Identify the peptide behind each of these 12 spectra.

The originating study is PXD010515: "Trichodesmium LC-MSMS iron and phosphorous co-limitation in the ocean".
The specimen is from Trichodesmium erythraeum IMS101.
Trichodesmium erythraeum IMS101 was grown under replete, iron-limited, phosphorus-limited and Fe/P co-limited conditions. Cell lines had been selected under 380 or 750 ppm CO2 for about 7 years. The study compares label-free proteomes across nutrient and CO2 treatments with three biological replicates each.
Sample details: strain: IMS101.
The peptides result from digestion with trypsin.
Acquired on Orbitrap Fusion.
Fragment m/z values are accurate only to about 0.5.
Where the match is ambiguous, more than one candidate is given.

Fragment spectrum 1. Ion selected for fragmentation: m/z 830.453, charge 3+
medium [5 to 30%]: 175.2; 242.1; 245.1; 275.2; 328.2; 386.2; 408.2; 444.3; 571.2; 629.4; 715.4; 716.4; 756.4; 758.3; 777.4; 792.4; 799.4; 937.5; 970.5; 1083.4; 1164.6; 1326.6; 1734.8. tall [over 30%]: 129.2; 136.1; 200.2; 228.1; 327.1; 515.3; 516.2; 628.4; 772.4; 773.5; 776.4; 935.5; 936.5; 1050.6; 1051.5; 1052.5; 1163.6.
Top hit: LKGESLKPFYYIDYGSLAVIGR
Probability correct: 0.98
PTMs: none; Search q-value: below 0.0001; Source protein: NADH:ubiquinone reductase (non-electrogenic) (Tery_2062, Q113M1); Species: Trichodesmium erythraeum; Neutral mass: 2488.337 Da
Peak identities: 1050.6 is y10 | 772.4 is y8 | 1051.5 is y10 13C | 935.5 is y9 | 773.5 is y8 13C | 936.5 is y9 13C | 327.1 is y3-H2O | 515.3 is y5 or b5 | 628.4 is y6 | 1163.6 is y11 or b10 | 136.1 is imm. Y | 715.4 is y7 | 756.4 is b7 | 242.1 is b2 | 1326.6 is y12 or b11 | 629.4 is y6 13C | 175.2 is y1 | 444.3 is y4

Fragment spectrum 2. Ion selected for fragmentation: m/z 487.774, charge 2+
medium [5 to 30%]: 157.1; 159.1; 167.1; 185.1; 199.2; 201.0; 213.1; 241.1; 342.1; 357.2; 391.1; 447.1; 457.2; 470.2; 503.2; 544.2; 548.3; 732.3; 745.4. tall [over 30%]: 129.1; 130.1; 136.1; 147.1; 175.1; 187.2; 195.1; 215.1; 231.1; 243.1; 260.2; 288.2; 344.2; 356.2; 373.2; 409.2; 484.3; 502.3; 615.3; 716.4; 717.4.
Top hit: EETLELLK
Probability correct: 0.99
PTMs: none; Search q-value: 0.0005; Source protein: Gamma-glutamyl phosphate reductase (proA, Q112S1); Species: Trichodesmium erythraeum; Neutral mass: 973.533 Da
Peak identities: 502.3 is y4 | 147.1 is y1 | 716.4 is y6 | 129.1 is y1-H2O | 615.3 is y5 | 260.2 is y2 | 373.2 is y3 | 717.4 is y6 13C | 231.1 is a2 | 241.1 is b2-H2O | 342.1 is b3-H2O | 503.2 is y4 13C

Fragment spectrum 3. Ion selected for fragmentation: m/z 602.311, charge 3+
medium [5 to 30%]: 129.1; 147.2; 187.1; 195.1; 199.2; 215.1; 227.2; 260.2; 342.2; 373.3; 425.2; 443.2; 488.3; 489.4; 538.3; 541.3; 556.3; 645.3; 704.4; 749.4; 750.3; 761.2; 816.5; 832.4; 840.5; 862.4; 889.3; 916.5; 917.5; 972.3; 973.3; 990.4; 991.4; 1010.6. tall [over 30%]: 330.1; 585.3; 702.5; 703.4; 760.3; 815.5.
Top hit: TGKGEGDDETITIDLLK
Probability correct: 0.99
PTMs: none; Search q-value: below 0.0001; Source protein: Stress protein (Tery_5062, Q10UV8); Species: Trichodesmium erythraeum; Neutral mass: 1803.911 Da
Peak identities: 702.5 is y6 | 815.5 is y7 | 760.3 is b8 | 488.3 is y4 | 187.1 is y3²⁺ | 129.1 is y1-H2O | 889.3 is b9 | 260.2 is y2 | 147.2 is y1 | 761.2 is b8 13C | 373.3 is y3 | 990.4 is b10 | 916.5 is y8 | 645.3 is b7

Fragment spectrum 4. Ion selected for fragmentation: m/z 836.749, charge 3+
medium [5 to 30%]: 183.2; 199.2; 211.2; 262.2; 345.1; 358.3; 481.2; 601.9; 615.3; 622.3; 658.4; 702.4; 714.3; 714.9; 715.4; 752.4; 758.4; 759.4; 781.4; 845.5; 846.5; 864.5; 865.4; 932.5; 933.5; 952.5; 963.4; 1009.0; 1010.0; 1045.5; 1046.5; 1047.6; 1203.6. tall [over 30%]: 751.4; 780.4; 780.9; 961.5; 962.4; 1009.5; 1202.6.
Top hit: IAPIFFNTAEDSGALPIEC(+57.02)DVTK
Probability correct: 0.90
PTMs: carbamidomethylation on C19; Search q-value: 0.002; Source protein: Aconitate hydratase B (Tery_0664, Q118H1); Species: Trichodesmium erythraeum; Neutral mass: 2507.225 Da
Peak identities: 961.5 is y8 | 962.4 is y8 13C | 751.4 is y6 | 1202.6 is y11 | 1203.6 is y11 13C | 481.2 is y8²⁺ | 601.9 is y11²⁺ | 864.5 is y7 | 846.5 is y7-H2O | 758.4 is y14-H2O²⁺ | 622.3 is y5 | 752.4 is y6 13C

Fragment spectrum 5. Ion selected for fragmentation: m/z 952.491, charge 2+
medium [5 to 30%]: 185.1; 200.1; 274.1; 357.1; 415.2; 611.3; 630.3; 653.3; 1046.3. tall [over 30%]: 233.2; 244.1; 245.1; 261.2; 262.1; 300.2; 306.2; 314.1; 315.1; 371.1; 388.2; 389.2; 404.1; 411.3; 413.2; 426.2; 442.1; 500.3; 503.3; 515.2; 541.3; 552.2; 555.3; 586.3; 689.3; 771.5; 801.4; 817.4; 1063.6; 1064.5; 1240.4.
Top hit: FLQYLFFQQWDQLK
Probability correct: 0.99
PTMs: none; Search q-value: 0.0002; Source protein: 4-alpha-glucanotransferase (Tery_1296, Q116E8); Species: Trichodesmium erythraeum; Neutral mass: 1902.967 Da
Peak identities: 389.2 is b3 | 233.2 is a2 | 689.3 is y5 | 817.4 is y6 | 503.3 is y4 | 552.2 is b4 | 261.2 is b2 | 388.2 is y3 | 611.3 is y9-H2O²⁺

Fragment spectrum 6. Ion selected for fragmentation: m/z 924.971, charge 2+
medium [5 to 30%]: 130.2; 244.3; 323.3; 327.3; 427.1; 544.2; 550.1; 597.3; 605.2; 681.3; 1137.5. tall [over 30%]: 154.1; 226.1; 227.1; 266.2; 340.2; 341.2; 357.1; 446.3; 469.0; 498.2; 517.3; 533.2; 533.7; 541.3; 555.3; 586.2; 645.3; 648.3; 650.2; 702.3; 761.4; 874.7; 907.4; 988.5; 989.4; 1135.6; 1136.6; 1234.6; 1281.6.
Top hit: GDLETVVFNLIDSAEAR
Probability correct: 0.99
PTMs: none; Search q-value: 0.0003; Source protein: Effector-associated domain-containing protein (Tery_4310, Q10WR9); Species: Trichodesmium erythraeum; Neutral mass: 1847.927 Da
Peak identities: 533.2 is y5 | 1234.6 is y11 | 1135.6 is y10 | 761.4 is y7 | 498.2 is b5-H2O | 988.5 is y9 | 446.3 is y4 | 648.3 is y6 | 1136.6 is y10 13C | 874.7 is y8 | 597.3 is b6-H2O

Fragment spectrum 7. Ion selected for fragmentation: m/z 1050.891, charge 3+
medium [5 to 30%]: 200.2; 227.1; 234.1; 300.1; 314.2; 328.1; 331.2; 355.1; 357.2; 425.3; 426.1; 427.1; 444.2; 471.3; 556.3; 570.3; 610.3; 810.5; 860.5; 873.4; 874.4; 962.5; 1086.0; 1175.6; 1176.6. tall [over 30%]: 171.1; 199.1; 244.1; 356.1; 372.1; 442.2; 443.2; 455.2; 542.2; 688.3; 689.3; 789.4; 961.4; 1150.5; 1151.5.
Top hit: VVDQQAIDIAPFIDHSLLTITATPEEVSK
Probability correct: 0.90
PTMs: none; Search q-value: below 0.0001; Source protein: Deoxyribose-phosphate aldolase (deoC, Q10VZ6); Species: Trichodesmium erythraeum; Neutral mass: 3149.651 Da
Peak identities: 688.3 is y6 | 689.3 is y6 13C | 171.1 is a2 | 199.1 is b2 | 961.4 is y9 | 1150.5 is b11 | 789.4 is y7 | 442.2 is b4 | 962.5 is y9 13C | 234.1 is y2 | 1175.6 is y11 | 314.2 is b3 | 570.3 is b5 | 860.5 is y8 | 425.3 is b4-NH3

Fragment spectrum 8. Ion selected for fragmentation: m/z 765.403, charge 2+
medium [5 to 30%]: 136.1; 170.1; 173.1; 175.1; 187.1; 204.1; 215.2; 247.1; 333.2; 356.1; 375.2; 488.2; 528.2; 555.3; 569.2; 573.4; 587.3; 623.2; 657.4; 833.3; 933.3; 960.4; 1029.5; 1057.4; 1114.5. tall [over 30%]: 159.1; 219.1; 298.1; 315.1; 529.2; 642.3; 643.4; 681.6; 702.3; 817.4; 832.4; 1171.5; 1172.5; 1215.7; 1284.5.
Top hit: WQSVIVDEAQNIK
Probability correct: 0.90
PTMs: none; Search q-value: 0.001; Source protein: Protein splicing site (Tery_1543, Q115K1); Species: Trichodesmium erythraeum; Neutral mass: 1528.791 Da
Peak identities: 315.1 is b2 | 817.4 is y7 | 298.1 is b2-NH3 | 1215.7 is y11 | 702.3 is y6 | 1029.5 is y9 | 573.4 is y5 | 555.3 is y5-H2O | 356.1 is y3-H2O

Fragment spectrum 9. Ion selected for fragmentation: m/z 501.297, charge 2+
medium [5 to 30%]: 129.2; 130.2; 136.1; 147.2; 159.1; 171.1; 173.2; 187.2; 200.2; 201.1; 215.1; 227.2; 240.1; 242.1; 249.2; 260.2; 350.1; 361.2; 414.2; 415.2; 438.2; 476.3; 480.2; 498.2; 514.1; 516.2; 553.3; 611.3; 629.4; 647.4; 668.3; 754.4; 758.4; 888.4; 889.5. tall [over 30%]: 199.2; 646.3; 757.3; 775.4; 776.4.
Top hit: LLEGLDTLK
Probability correct: 0.99
PTMs: none; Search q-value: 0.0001; Source protein: SPOR domain-containing protein (Tery_4083, Q10XD2); Species: Trichodesmium erythraeum; Neutral mass: 1000.579 Da
Peak identities: 199.2 is a2 | 775.4 is y7 | 646.3 is y6 | 757.3 is y7-H2O | 776.4 is y7 13C | 361.2 is y3 | 888.4 is y8 | 260.2 is y2 | 147.2 is y1 | 227.2 is b2 | 476.3 is y4 | 889.5 is y8 13C | 647.4 is y6 13C | 242.1 is y2-H2O | 629.4 is y6-NH3

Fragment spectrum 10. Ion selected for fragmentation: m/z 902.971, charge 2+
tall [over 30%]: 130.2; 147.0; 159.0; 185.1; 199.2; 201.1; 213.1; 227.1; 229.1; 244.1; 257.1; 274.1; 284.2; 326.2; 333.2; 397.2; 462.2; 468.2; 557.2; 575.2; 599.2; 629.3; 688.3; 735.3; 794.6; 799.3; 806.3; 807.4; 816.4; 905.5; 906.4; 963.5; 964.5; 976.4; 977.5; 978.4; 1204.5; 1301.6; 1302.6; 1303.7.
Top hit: ILSGDQDLFQLIDAEK
Probability correct: 0.90
PTMs: none; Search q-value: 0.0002; Source protein: DNA polymerase I (Tery_0546, Q118S8); Species: Trichodesmium erythraeum; Neutral mass: 1803.927 Da
Peak identities: 199.2 is a2 | 575.2 is y5 | 462.2 is y4 | 227.1 is b2 | 688.3 is y6 | 963.5 is y8 | 147.0 is y1 | 468.2 is b5-H2O | 816.4 is y7

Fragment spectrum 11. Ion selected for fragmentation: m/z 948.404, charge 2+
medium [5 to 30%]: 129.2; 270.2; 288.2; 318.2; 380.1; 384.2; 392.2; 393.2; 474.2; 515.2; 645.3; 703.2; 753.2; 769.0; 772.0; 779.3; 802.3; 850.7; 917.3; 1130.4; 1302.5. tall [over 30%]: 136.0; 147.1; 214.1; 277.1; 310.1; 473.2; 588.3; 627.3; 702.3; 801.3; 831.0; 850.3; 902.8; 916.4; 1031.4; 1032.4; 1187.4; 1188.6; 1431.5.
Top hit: IGFM(+15.99)EDGVDDVNDYYK
Probability correct: 0.99
PTMs: oxidation on M4; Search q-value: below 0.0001; Source protein: Peptidase-like (Tery_1892, Q114C6); Species: Trichodesmium erythraeum; Neutral mass: 1894.793 Da
Peak identities: 1031.4 is y8 | 1187.4 is y10 | 702.3 is y5 | 310.1 is y2 | 473.2 is y3 | 916.4 is y7 | 136.0 is imm. Y | 1188.6 is y10 13C | 1032.4 is y8 13C | 588.3 is y4 | 801.3 is y6 | 147.1 is y1 | 1431.5 is y12 | 1130.4 is y9 | 917.3 is y7 13C | 1302.5 is y11 | 474.2 is y3 13C | 703.2 is y5 13C | 318.2 is b3 | 802.3 is y6 13C | 129.2 is y1-H2O

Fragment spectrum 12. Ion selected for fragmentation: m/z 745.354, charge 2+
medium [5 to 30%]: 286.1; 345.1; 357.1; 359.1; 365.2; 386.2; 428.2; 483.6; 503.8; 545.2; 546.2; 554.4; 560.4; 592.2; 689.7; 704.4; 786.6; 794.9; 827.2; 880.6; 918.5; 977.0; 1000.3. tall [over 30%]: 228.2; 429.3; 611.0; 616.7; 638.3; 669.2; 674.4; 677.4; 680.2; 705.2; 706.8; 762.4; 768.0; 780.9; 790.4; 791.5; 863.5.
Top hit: NIETEIPTNDESK
Probability correct: 0.90
PTMs: none; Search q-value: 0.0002; Source protein: Serine/threonine protein kinase (Tery_3863, Q10XX2); Species: Trichodesmium erythraeum; Neutral mass: 1488.693 Da
Peak identities: 228.2 is b2 | 790.4 is y7 | 357.1 is b3 | 880.6 is b8-H2O | 592.2 is y5